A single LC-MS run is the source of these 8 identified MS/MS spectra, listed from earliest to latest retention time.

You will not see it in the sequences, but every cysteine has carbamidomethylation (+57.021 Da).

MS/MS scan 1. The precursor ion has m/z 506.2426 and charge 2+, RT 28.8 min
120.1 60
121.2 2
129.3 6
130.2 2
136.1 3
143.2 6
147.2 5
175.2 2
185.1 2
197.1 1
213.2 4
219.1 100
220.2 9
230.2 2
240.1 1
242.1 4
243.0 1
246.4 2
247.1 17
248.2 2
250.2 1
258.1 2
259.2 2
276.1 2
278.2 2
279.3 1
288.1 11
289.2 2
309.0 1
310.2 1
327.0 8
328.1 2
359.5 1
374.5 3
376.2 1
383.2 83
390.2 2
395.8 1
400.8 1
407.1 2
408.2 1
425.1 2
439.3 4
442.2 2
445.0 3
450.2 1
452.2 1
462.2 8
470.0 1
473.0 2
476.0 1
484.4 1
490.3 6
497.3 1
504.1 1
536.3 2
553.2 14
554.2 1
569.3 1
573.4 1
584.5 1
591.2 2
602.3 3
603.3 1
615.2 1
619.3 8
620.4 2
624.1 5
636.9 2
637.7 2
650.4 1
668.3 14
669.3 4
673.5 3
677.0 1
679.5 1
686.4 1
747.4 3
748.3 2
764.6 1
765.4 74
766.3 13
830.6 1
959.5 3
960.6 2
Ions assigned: 147.2 y1, 439.3 y3, 553.2 y4, 668.3 y5, 765.4 y6, 383.2 y6^2+, 247.1 b2, 129.3 y1-H2O, 258.1 y2-H2O, 536.3 y4-NH3, 747.4 y6-H2O, 219.1 a2, 136.1 imm(Y), 554.2 y4 13C, 669.3 y5 13C, 766.3 y6 13C
Assignment: FVPDNYEK (prob. 99%)

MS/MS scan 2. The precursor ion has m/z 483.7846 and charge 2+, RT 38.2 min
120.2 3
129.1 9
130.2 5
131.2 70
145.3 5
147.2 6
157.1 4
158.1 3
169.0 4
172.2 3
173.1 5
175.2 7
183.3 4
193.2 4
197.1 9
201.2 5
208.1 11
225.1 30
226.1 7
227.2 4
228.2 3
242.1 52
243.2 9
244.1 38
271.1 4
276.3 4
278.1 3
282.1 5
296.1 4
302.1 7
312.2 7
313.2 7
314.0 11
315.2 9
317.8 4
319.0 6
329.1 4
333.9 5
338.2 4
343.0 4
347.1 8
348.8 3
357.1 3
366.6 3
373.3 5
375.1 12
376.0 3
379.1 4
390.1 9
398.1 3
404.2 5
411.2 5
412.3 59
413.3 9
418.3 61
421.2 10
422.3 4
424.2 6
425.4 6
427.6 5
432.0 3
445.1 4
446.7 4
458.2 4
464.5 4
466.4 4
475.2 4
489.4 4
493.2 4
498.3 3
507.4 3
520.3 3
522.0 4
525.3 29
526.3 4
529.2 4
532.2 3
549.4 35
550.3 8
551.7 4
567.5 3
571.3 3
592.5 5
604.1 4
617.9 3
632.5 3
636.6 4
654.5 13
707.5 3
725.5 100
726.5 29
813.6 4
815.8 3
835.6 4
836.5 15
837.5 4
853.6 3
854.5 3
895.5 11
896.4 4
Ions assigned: 147.2 y1, 244.1 y2, 315.2 y3, 412.3 y4, 525.3 y5, 654.5 y6, 725.5 y7, 853.6 y8, 242.1 b2, 313.2 b3, 129.1 y1-H2O, 836.5 y8-NH3, 418.3 y8-H2O^2+, 225.1 b2-NH3, 296.1 b3-NH3, 424.2 b4-H2O, 413.3 y4 13C, 526.3 y5 13C, 726.5 y7 13C, 837.5 y8-NH3 13C
Assignment: LQAELPAPK (prob. 99%)

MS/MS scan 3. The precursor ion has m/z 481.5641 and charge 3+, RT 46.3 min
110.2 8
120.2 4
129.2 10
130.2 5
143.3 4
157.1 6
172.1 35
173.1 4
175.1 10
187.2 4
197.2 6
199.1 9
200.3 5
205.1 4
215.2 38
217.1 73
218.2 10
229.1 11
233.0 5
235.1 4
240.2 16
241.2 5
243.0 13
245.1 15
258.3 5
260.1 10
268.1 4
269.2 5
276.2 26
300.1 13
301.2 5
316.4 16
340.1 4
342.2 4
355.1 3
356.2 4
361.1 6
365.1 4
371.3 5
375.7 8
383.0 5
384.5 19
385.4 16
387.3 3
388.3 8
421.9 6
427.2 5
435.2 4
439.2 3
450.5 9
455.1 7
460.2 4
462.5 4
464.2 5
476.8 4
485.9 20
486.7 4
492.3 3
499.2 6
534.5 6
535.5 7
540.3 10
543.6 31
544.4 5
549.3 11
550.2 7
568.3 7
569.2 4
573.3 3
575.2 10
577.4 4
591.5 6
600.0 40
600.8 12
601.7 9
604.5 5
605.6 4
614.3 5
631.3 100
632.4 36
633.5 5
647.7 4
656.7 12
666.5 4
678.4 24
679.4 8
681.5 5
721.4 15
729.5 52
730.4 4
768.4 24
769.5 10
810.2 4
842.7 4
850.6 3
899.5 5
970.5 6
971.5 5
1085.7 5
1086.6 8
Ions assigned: 175.1 y1, 276.2 y2, 631.3 y5, 316.4 y5^2+, 768.4 y6, 384.5 y6^2+, 899.5 y7, 450.5 y7^2+, 970.5 y8, 485.9 y8^2+, 543.6 y9^2+, 600.0 y10^2+, 656.7 y11^2+, 245.1 b2, 575.2 b10-H2O^2+, 217.1 a2, 110.2 imm(H), 632.4 y5 13C, 769.5 y6 13C
Assignment: MLIDAMHPEETR (prob. 99%)

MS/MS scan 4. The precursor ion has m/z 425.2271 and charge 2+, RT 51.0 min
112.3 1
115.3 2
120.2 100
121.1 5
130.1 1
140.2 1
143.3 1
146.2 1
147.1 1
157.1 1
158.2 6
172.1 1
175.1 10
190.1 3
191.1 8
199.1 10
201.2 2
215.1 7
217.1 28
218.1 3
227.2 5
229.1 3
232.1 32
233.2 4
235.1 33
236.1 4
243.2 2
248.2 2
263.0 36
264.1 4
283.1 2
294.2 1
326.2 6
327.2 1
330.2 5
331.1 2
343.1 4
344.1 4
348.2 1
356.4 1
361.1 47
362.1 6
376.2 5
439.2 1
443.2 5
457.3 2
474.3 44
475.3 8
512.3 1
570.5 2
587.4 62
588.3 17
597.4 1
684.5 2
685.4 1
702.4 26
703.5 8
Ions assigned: 175.1 y1, 232.1 y2, 361.1 y3, 474.3 y4, 587.4 y5, 702.4 y6, 263.0 b2, 376.2 b3, 158.2 y1-NH3, 215.1 y2-NH3, 344.1 y3-NH3, 457.3 y4-NH3, 235.1 a2, 362.1 y3 13C, 475.3 y4 13C, 588.3 y5 13C, 703.5 y6 13C
Assignment: FDLIEGR (prob. 99%)

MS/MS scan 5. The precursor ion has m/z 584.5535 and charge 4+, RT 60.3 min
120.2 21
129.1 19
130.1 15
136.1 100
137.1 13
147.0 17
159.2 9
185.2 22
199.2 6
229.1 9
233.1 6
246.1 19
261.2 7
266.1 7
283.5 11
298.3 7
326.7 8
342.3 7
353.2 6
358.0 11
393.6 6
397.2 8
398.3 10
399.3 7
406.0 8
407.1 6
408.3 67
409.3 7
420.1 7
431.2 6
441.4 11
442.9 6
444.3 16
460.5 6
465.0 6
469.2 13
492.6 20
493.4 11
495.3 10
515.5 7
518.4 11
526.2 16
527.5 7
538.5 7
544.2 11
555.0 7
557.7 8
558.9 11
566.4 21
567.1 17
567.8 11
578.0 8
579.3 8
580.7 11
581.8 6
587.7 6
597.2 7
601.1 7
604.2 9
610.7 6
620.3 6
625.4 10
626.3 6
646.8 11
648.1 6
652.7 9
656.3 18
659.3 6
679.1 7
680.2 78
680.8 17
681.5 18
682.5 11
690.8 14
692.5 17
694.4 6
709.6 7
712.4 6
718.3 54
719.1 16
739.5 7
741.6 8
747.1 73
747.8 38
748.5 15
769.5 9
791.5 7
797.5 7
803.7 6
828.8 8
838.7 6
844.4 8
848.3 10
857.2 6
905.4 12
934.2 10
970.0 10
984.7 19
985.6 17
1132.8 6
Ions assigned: 147.0 y1, 246.1 y2, 444.3 y8^2+, 984.7 y9, 566.4 y10^2+, 718.3 y13^2+, 747.1 y14^2+, 828.8 y15^2+, 905.4 y17^2+, 604.2 y17^3+, 934.2 y18^2+, 970.0 y19^2+, 692.5 y20^3+, 261.2 b2, 398.3 b3, 469.2 b4, 526.2 b5, 680.2 b7, 129.1 y1-H2O, 229.1 y2-NH3, 233.1 a2, 646.8 y11^2+ or y19^3+, 136.1 imm(Y)
Assignment: FLHAGPGYGGSCFPKDTLALVK (prob. 99%)

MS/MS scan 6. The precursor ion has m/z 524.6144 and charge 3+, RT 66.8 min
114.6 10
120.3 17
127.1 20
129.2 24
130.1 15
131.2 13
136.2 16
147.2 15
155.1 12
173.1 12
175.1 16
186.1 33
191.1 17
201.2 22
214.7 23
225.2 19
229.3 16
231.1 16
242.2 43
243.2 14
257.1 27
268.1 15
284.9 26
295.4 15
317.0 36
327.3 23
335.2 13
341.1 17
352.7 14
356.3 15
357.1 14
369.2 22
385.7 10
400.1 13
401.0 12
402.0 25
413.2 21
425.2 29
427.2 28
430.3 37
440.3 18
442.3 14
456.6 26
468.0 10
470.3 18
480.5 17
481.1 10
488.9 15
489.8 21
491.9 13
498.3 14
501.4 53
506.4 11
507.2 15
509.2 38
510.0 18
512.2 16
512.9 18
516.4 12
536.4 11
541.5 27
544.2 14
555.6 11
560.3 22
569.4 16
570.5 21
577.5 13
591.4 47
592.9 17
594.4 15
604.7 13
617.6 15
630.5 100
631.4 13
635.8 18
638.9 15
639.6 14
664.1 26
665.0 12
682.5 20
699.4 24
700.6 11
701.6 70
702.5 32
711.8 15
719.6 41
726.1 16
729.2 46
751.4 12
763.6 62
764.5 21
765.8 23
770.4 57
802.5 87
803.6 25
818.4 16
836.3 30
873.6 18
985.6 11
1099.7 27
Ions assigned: 147.2 y1, 317.0 y3, 430.3 y4, 501.4 y5, 630.5 y6, 701.6 y7, 802.5 y8, 402.0 y8^2+, 873.6 y9, 242.2 b2, 356.3 b3, 699.4 b6, 770.4 b7, 385.7 b7^2+, 536.4 b10^2+, 129.2 y1-H2O, 631.4 y6 13C, 702.5 y7 13C, 803.6 y8 13C
Assignment: IQNVDEATAEALGLK (prob. 99%)

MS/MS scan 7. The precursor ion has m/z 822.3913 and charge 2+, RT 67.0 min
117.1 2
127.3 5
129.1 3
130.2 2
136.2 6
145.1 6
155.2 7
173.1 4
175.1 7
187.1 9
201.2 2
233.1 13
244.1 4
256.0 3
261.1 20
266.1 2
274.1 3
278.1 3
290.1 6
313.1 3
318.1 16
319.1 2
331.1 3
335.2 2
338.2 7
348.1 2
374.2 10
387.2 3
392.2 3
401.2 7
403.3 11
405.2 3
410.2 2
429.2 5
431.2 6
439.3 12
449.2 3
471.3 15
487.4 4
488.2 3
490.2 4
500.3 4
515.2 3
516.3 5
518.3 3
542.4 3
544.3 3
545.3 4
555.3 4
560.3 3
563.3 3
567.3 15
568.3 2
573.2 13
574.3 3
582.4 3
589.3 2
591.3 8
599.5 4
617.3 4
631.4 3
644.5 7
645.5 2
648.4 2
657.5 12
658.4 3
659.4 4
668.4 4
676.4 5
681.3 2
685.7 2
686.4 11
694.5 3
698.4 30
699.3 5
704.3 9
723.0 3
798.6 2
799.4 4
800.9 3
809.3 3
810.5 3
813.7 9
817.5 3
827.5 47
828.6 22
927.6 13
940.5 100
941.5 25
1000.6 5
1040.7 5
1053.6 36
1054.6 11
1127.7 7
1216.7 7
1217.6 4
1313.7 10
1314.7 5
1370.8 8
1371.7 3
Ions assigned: 175.1 y1, 338.2 y2, 439.3 y3, 567.3 y4, 698.4 y5, 827.5 y6, 940.5 y7, 1053.6 y8, 1216.7 y9, 1313.7 y10, 657.5 y10^2+, 1370.8 y11, 145.1 b2, 274.1 b3, 331.1 b4, 591.3 b6, 704.3 b7, 817.5 b8, 681.3 y5-NH3, 313.1 b4-H2O, 410.2 b5-H2O, 573.2 b6-H2O, 686.4 b7-H2O, 799.4 b8-H2O, 117.1 a2, 563.3 a6, 676.4 a7, 813.7 precursor-H2O^2+, 136.2 imm(Y), 568.3 y4 13C, 699.3 y5 13C, 828.6 y6 13C, 941.5 y7 13C, 1054.6 y8 13C, 1217.6 y9 13C, 1314.7 y10 13C, 1371.7 y11 13C
Assignment: SGEGPYILEMQTYR (prob. 99%)

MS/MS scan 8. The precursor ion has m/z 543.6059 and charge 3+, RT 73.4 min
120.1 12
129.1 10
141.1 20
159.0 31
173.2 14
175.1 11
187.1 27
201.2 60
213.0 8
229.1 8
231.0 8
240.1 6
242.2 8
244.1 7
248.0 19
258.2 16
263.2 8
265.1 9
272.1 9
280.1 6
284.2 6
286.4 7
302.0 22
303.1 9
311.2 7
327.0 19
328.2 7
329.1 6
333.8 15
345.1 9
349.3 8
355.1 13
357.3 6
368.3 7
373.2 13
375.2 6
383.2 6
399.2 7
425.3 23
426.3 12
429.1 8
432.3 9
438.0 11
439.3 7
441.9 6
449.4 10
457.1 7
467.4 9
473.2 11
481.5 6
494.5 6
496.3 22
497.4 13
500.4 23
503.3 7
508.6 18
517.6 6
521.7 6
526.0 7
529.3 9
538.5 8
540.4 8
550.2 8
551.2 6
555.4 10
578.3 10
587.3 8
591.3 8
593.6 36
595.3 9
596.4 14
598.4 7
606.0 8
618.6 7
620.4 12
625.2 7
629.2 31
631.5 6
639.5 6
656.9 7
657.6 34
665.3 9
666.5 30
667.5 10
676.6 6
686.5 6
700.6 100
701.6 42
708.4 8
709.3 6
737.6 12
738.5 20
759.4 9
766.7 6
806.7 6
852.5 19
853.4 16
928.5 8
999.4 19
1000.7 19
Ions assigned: 175.1 y1, 425.3 y3, 496.3 y4, 595.3 y5, 666.5 y6, 852.5 y8, 500.4 y9^2+, 593.6 y11^2+, 629.2 y12^2+, 187.1 b2, 302.0 b3, 373.2 b4, 759.4 b8-H2O, 473.2 b10-H2O^2+, 159.0 a2, 345.1 a4, 333.8 y6^2+ or y9^3+, 120.1 imm(F), 667.5 y6 13C
Assignment: ADDAASVFDAAVAHIR (prob. 99%)

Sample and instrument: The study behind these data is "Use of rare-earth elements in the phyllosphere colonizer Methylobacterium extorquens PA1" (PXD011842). Source species: Methylorubrum extorquens PA1. The digest was prepared with trypsin. Mass spectrometer Orbitrap Fusion, fragmentation HCD. Fragment tolerance: 0.5 m/z.